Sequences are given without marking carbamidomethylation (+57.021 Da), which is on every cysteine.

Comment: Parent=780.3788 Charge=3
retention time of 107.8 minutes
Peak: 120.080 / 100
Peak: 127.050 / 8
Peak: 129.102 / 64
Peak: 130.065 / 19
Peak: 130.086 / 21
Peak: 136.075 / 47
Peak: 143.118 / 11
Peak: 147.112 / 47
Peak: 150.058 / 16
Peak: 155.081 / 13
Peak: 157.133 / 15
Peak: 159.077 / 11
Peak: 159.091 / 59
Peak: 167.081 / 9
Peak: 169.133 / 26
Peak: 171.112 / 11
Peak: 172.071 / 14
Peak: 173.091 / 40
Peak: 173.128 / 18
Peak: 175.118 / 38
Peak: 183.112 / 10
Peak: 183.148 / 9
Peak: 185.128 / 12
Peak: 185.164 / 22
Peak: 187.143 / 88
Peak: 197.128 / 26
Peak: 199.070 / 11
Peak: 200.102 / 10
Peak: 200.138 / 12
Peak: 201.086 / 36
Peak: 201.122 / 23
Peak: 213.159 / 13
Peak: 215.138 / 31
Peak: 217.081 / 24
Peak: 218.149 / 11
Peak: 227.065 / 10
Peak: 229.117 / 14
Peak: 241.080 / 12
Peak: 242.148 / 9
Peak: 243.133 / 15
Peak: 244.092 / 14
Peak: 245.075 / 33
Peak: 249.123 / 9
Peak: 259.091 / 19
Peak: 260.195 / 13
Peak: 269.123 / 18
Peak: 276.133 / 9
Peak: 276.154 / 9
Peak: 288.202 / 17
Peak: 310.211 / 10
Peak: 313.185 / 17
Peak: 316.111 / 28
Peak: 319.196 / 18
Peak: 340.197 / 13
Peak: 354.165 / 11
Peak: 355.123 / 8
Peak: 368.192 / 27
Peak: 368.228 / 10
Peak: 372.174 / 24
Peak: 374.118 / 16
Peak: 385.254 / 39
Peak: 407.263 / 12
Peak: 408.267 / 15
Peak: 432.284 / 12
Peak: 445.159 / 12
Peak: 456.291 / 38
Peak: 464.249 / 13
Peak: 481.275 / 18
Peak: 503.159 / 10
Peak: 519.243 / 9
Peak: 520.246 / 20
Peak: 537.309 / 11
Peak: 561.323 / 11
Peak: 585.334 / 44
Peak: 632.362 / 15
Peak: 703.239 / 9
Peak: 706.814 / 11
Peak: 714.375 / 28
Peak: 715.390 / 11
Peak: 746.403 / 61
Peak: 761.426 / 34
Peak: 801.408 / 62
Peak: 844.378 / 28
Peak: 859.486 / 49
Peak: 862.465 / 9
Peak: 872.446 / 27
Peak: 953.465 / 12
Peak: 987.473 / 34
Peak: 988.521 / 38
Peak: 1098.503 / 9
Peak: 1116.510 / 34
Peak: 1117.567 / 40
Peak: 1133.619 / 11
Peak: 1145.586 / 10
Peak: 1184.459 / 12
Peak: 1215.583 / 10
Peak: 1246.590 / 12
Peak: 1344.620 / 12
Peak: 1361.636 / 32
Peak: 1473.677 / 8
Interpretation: GNPVIAQWEEVEDASEEAPLR, 0.90
Calculated mass: 2338.1077 Da
Intensity explained: 27%
Cleavages seen: 17 of 20
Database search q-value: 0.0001
Protein match: Isoform 2 of Sarcalumenin (Srl, Q7TQ48-1)
Residues: 450-470
Taxon: Mus musculus
Measured neutral mass: 2338.115 Da
Residues whose order the peaks leave open: G1-N2, A6-W8
Peak identities: imm. W 159.091, b2 172.071, y1 175.118, b3 269.123, y2 288.202, int PVI 310.211, int IAQ 313.185, a4 340.197, b4 368.192, y3-NH3 368.228, y3 385.254, y4 456.291, b5-NH3 464.249, b5 481.275, y5 585.334, y6 714.375, y7 801.408, y8 872.446, y9 987.473, y10-H2O 1098.503, y10 1116.510, y11 1215.583, y12 1344.620, y13 1473.677
Probable second peptide in the scan: AEDEEEINAELTAK, charge 2, m/z 781.36; its peaks: y1 147.112, b2 201.086, y2 218.149, b3 316.111, y3 319.196, y5 561.323, y6 632.362, b6 703.239, y7 746.403, y8 859.486, y9 988.521, y10 1117.567, y12 1361.636

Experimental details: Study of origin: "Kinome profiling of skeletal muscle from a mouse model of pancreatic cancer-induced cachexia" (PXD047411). Sample source (organism): Mus musculus. Digest: trypsin. Measured on Q Exactive HF (HCD).